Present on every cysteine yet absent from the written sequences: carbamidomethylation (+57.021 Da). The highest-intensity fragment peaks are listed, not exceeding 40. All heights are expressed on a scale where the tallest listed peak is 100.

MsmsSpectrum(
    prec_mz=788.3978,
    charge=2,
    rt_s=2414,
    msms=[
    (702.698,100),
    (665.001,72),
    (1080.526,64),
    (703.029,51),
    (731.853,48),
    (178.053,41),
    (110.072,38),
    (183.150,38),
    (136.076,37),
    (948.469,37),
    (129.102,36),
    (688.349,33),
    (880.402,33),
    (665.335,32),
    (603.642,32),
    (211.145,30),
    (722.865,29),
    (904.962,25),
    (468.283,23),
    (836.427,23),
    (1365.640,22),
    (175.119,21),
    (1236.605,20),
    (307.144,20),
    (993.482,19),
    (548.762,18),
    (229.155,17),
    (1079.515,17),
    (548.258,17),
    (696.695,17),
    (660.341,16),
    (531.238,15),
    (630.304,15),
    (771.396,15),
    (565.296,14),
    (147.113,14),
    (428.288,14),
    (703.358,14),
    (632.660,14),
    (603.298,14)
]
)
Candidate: LPEGVSISYVSHCK - very strong, 99%
Chemical formula: C69H110N18O22S | Precursor error: +3.0 ppm | Explained intensity: 40% | Cleavages seen: 10 of 13 | Organism: Danio rerio | Observed mass: 1574.781 Da | Residues the ladder does not order: G4-V5, S8-Y9, S11-H12
Interpreted peaks:
147.113 → y1+
307.144 → y2+
531.238 → y4+
630.304 → y5+
880.402 → y7+
993.482 → y8+
1080.526 → y9+
1236.605 → y11+
1365.640 → y12+
731.853 → y13++
211.145 → b2+
129.102 → y1-H2O+
565.296 → b6-H2O+
183.150 → a2+
110.072 → imm. H
136.076 → imm. Y

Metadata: Sample from Danio rerio. Proteolysis: trypsin. The fragmentation method was HCD, and the measurements were made on Q Exactive HF.